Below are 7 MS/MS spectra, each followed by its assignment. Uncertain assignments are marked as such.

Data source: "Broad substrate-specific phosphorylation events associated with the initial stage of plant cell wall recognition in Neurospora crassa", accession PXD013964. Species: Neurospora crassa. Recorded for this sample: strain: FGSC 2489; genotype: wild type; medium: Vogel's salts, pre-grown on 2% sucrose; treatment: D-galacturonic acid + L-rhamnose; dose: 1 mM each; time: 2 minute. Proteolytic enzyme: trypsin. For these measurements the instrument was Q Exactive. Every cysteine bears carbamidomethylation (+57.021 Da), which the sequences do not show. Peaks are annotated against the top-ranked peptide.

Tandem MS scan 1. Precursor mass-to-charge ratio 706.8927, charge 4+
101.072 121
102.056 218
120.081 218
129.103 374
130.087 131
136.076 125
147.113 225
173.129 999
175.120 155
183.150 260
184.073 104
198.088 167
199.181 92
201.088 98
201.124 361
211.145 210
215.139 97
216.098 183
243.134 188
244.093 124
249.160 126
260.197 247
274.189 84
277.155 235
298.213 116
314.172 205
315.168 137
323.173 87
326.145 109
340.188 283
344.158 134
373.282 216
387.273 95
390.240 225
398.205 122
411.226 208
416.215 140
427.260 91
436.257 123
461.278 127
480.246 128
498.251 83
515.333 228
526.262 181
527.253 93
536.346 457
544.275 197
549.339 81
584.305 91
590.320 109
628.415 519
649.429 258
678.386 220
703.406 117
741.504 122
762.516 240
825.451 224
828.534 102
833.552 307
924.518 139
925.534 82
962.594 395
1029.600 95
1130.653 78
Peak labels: 101.072 = imm. Q, 102.056 = imm. E, 120.081 = imm. F, 129.103 = a(2), 175.120 = y(1), 274.189 = y(2), 387.273 = y(3), 515.333 = y(4), 628.415 = y(5), 741.504 = y(6), 828.534 = y(7), 1130.653 = y(10)
Possible identities:
  GVPPGAILEFVN[Deamidated]ELGVTTSNSIIQIVR | 50%
  GVPPGAILEFVNELGVTTSNSIIQIVR isolated at M+1 | 40%
Deamidation and a 13C precursor both add about 1 Da.
Organism: Neurospora crassa; Observed mass: 2823.542 Da

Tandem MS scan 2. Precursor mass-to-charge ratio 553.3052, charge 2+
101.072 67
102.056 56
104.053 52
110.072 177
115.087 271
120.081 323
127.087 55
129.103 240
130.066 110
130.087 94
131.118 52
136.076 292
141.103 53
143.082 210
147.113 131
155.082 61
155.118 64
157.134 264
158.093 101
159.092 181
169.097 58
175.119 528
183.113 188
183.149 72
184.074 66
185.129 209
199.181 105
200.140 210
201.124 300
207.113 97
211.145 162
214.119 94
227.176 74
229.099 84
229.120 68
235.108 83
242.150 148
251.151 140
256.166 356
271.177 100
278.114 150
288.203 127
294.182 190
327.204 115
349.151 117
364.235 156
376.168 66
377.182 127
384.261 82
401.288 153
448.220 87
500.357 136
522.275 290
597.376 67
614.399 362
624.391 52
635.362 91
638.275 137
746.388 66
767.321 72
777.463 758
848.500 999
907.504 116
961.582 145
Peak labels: 101.072 = imm. Q, 102.056 = a(1), 104.053 = imm. M, 120.081 = imm. F, 129.103 = y(1)-H2O, 130.087 = y(1)-NH3, 147.113 = y(1), 201.124 = a(2), 229.120 = b(2), 294.182 = y(2), 522.275 = y(4), 635.362 = y(5), 746.388 = y(6)-NH3
Possible identities:
  EVLQLPMFK isolated at M+1 | 50%
  EVLQ[Deamidated]LPMFK | 25%
  something unlisted | 25%
Deamidation and a 13C precursor both add about 1 Da.
Observed mass: 1104.596 Da (M+1 peak)

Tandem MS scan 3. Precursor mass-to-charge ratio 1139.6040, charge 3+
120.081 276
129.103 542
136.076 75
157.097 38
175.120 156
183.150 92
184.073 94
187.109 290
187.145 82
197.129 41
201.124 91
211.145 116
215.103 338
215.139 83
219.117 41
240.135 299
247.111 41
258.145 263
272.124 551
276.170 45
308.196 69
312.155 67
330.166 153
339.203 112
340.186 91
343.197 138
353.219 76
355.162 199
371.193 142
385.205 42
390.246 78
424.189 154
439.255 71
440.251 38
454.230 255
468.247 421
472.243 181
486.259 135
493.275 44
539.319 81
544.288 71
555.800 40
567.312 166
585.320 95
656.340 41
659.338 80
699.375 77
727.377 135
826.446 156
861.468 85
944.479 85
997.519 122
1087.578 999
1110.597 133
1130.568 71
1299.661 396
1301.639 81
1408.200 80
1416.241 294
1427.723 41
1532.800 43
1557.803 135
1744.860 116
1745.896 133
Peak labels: 120.081 = imm. F, 129.103 = internal VG-CO, 136.076 = imm. Y, 157.097 = internal VG, 175.120 = y(1), 183.150 = internal LP-CO, 187.109 = a(2), 187.145 = internal TL-CO, 197.129 = internal TL-H2O, 201.124 = internal VT, 211.145 = internal LP, 215.103 = b(2), 215.139 = internal TL, 240.135 = internal GVT-H2O, 258.145 = internal GVT, 272.124 = b(3), 276.170 = internal FK, 308.196 = internal LPP, 343.197 = a(4), 371.193 = b(4), 390.246 = y(3), 454.230 = b(5)-H2O, 472.243 = b(5), 493.275 = internal PPLGQ, 544.288 = y(9) 2+, 567.312 = b(6)-H2O, 585.320 = b(6), 656.340 = internal PPLGQY, 861.468 = y(7), 1087.578 = y(9), 1299.661 = y(11), 1416.241 = y(25) 2+, 1427.723 = y(12), 1557.803 = y(13)-NH3
Possible identities:
  DVGVTLPPLGQYAVGNLFFKPDPETLQESKR isolated at M+1 | 90%
Modified residues: none; Explained intensity: 68%; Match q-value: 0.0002; Organism: Neurospora crassa; Observed mass: 3415.790 Da (M+1 peak)

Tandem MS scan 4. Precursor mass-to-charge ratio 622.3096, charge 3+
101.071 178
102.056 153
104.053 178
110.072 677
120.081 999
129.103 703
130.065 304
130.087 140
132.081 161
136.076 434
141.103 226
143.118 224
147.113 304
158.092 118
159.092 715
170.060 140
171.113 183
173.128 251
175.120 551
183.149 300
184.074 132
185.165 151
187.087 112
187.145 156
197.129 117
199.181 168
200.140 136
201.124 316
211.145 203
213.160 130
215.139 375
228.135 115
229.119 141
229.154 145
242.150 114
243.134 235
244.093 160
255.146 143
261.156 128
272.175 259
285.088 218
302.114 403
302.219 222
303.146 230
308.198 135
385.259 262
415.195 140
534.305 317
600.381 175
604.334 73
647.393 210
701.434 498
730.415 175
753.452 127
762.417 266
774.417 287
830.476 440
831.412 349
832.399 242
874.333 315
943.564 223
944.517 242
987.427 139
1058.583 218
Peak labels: 101.071 = imm. Q, 102.056 = imm. E, 104.053 = imm. M, 143.118 = a(2), 158.092 = y(1)-NH3, 159.092 = imm. W, 171.113 = b(2), 175.120 = y(1), 242.150 = b(3), 701.434 = y(5), 830.476 = y(6)
Possible identities:
  AVAQM[Oxidation]ESIMGEWARIR isolated at M+1 | 20%
  AVAQMESIM[Oxidation]GEWARIR isolated at M+1 | 10%
  something unlisted | 70%
Positional isomers that this scan does not fully resolve.
Observed mass: 1863.907 Da (M+1 peak)

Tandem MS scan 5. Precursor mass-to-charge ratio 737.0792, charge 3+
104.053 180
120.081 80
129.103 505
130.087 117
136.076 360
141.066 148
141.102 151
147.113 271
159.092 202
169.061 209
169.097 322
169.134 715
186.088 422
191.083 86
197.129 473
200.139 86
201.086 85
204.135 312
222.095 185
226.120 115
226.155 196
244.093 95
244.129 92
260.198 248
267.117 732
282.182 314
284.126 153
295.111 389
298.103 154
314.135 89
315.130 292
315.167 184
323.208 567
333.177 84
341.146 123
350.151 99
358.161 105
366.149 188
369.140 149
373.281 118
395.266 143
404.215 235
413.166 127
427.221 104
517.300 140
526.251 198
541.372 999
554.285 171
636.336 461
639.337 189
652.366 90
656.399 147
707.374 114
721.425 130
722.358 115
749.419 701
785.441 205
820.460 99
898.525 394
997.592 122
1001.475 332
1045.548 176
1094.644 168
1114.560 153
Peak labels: 104.053 = imm. M, 129.103 = y(1)-H2O, 130.087 = y(1)-NH3, 136.076 = imm. Y, 147.113 = y(1), 260.198 = y(2), 267.117 = a(2), 282.182 = internal PAI, 284.126 = internal DPA, 295.111 = b(2), 314.135 = internal PTD, 323.208 = internal PPK, 358.161 = internal IED, 366.149 = b(3), 373.281 = y(3), 395.266 = internal PAIL, 413.166 = internal EDPA, 427.221 = internal PTDI, 541.372 = y(5), 554.285 = internal PVIED, 636.336 = internal PPKPTD, 652.366 = internal PKPTDI, 656.399 = y(6), 785.441 = y(7), 898.525 = y(8), 997.592 = y(9), 1001.475 = b(9), 1094.644 = y(10), 1114.560 = b(10)
Possible identities:
  MYAPPKPTDIPVIEDPAILK isolated at M+1 | 90%
Modified residues: none; Explained intensity: 53%; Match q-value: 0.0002; Organism: Neurospora crassa; Observed mass: 2208.216 Da (M+1 peak)

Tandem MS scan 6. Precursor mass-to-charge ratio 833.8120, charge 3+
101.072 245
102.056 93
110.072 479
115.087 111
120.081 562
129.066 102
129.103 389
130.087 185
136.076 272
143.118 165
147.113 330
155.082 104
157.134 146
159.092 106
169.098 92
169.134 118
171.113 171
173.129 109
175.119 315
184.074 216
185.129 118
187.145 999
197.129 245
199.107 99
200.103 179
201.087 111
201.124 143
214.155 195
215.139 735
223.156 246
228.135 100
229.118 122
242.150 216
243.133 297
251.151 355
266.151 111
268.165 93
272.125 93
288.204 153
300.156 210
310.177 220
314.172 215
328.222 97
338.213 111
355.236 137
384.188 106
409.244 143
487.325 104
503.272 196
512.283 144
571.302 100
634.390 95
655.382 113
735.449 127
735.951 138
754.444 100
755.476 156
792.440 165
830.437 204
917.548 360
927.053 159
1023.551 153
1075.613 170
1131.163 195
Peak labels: 101.072 = a(1), 120.081 = imm. F, 129.103 = y(1)-H2O, 130.087 = y(1)-NH3, 147.113 = y(1), 200.103 = internal AGA, 214.155 = a(2), 242.150 = b(2), 300.156 = internal TPT, 338.213 = b(3)-NH3, 355.236 = b(3), 409.244 = b(4)-NH3, 487.325 = y(4), 634.390 = y(5), 655.382 = b(7), 917.548 = y(8), 1023.551 = b(11)-H2O, 1075.613 = y(10)
Possible identities:
  QLLAGATPTTSIAVVSAPSVFVQLK isolated at M+1 | 90%
Modified residues: none; Explained intensity: 30%; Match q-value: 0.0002; Organism: Neurospora crassa; Observed mass: 2498.414 Da (M+1 peak)

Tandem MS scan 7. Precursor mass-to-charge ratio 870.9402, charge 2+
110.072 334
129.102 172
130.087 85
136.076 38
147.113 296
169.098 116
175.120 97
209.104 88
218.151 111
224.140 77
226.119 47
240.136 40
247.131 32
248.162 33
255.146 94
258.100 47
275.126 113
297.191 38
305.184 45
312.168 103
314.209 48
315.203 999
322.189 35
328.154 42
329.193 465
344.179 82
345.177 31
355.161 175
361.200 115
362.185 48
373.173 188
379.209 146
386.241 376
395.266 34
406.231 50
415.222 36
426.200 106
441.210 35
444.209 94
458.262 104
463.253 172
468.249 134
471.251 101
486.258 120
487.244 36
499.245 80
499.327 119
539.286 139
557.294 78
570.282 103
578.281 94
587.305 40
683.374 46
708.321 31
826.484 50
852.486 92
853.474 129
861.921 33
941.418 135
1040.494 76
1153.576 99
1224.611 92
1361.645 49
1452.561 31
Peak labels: 110.072 = imm. H, 129.102 = y(1)-H2O, 130.087 = y(1)-NH3, 136.076 = imm. Y, 147.113 = y(1), 224.140 = b(2)-H2O, 248.162 = y(2), 305.184 = y(3), 322.189 = internal HAL, 361.200 = b(3)-H2O, 362.185 = b(3)-NH3, 379.209 = b(3), 406.231 = y(4), 463.253 = y(5), 499.245 = b(4)-NH3, 570.282 = b(5)-NH3, 578.281 = y(6), 587.305 = b(5), 852.486 = b(8)-H2O, 853.474 = b(8)-NH3, 861.921 = parent-NH3 2+, 941.418 = y(9), 1040.494 = y(10), 1153.576 = y(11), 1224.611 = y(12)
Possible identities:
  QIHHALVAYEDGTGTK isolated at M+1 | 99%
Modified residues: none; Explained intensity: 36%; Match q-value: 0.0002; Organism: Neurospora crassa; Observed mass: 1739.866 Da (M+1 peak)